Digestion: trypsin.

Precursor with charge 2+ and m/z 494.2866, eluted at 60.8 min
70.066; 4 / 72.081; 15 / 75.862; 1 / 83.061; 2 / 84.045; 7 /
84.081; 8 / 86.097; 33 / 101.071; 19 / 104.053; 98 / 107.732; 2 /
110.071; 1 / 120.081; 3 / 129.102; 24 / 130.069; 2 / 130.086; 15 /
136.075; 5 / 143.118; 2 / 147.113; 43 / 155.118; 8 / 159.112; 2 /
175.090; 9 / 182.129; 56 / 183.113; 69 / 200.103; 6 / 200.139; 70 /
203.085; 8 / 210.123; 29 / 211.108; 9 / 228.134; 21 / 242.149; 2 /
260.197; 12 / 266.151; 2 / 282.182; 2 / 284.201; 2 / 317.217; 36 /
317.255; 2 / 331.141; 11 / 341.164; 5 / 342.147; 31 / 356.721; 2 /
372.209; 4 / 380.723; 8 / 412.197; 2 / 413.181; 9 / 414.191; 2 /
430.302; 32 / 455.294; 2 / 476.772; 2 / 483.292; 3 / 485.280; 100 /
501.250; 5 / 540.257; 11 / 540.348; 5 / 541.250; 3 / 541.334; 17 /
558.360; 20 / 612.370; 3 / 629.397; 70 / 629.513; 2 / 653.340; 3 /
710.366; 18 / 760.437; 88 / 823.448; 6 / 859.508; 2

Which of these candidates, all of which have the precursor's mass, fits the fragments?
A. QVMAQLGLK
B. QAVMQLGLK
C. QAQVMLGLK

(A)

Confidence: secure, 99%
Labelled peaks:
  72.081 imm. V
  84.045 imm. Q-17
  84.081 imm. K-17
  86.097 imm. L/I
  101.071 a1
  104.053 imm. M
  129.102 y1-18
  130.086 y1-17
  147.113 y1
  175.090 int. MA-28
  200.103 int. AQ
  200.139 a2
  203.085 int. MA
  210.123 b2-18
  211.108 b2-17
  228.134 b2
  242.149 int. QL
  260.197 y2
  317.217 y3
  331.141 int. MAQ
  341.164 b3-18
  342.147 b3-17
  372.209 y7-17^2
  380.723 y7^2
  412.197 b4-18
  413.181 b4-17
  430.302 y4
  485.280 precursor-18^2
  540.257 b5-18
  541.334 y5-17
  558.360 y5
  612.370 y6-17
  629.397 y6
  653.340 b6-18
  710.366 b7-18
  760.437 y7
  823.448 b8-18
  859.508 y8